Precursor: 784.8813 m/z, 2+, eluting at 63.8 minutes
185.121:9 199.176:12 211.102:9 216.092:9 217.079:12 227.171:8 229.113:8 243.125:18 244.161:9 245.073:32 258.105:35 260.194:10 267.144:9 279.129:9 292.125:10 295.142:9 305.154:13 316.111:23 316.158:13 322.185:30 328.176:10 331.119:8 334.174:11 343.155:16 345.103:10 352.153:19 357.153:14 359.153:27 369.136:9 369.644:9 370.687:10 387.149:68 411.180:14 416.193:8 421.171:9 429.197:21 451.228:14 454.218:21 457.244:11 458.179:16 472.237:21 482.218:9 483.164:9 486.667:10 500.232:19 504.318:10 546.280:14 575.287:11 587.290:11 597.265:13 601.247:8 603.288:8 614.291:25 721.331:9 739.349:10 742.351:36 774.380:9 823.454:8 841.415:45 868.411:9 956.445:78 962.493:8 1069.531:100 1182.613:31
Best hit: AADEILDVQYEFR
Match probability: 99%
Modifications: none
Mass error: -2.4 ppm
Share of listed intensity explained: 54%
Bond coverage: 9 of 12
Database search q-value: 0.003
Protein match: Tail fibre protein (gp40, A9J7D0)
Residues: 155-167
Organism: Pseudomonas phage
Precursor neutral mass: 1567.748 Da
Peptide ends: one end was not made by the enzyme
Order not fixed by the main ion series: A1-D3, F12-R13
Fragment ions:
1069.531  y8
956.445  y7
387.149  b4
841.415  y6
742.351  y5
258.105  b3
1182.613  y9
322.185  y2
359.153  a4
614.291  y4
316.111  internal-ADE
429.197  internal-ADEI
472.237  a5
500.232  b5
451.228  y3
597.265  y4-NH3
369.136  b4-H2O
421.171  internal-QYE
482.218  b5-H2O

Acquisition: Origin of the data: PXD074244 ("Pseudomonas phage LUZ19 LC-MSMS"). The biological material was derived from Pseudomonas phage LUZ19. Enzymatic digestion was performed using trypsin. Recorded on impact II.